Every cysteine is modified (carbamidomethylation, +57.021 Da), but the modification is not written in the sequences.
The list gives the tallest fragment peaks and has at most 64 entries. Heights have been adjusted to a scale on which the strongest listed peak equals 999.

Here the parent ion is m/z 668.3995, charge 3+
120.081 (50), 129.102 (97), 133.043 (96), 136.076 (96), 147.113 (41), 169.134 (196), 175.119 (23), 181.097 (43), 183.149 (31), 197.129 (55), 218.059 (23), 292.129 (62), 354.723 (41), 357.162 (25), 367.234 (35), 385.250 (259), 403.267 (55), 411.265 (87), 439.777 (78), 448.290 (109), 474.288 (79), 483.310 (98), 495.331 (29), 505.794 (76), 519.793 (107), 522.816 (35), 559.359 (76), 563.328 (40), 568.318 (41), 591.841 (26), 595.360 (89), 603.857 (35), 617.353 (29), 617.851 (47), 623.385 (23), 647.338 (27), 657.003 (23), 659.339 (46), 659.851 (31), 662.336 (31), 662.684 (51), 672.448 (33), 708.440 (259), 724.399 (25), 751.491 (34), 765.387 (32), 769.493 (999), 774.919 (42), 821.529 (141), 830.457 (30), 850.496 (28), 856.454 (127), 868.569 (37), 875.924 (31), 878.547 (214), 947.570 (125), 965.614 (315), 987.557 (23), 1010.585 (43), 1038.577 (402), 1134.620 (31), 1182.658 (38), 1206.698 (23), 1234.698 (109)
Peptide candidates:
1. RPLEVLLGCPVPLGVKQK (very high)
PTMs: only the fixed ones
Formula: C91H159N25O23S
Theoretical neutral mass: 2002.1761 Da
Mass error: +0.3 ppm
Explained intensity: 76%
Precursor neutral mass: 2002.177 Da
Assignments: [(147.113, "y1 +K"), (403.267, "y3 +KQ"), (559.359, "y5 +GV"), (672.448, "y6 +L"), (769.493, "y7 +P"), (385.250, "y7(2+)"), (868.569, "y8 +V"), (965.614, "y9 +P"), (483.310, "y9(2+)"), (563.328, "y10(2+) +C"), (1182.658, "y11 +G"), (591.841, "y11(2+)"), (595.360, "b5"), (708.440, "b6 +L"), (354.723, "b6(2+)"), (821.529, "b7 +L"), (411.265, "b7(2+)"), (878.547, "b8 +G"), (439.777, "b8(2+)"), (1038.577, "b9 +C"), (519.793, "b9(2+)"), (568.318, "b10(2+) +P"), (1234.698, "b11 +V"), (617.851, "b11(2+)"), (129.102, "y1-18"), (175.119, "b3-18(2+)"), (1010.585, "a9"), (1206.698, "a11"), (169.134, "internal-PV-28"), (197.129, "internal-PV"), (218.059, "internal-GC"), (357.162, "internal-CPV"), (367.234, "internal-VPLG"), (495.331, "internal-PLGVK"), (623.385, "internal-PLGVKQ"), (133.043, "immonium C(cam)")]

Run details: The sample: run type: standard. Fragmentation: HCD. The peptides are synthetic standards.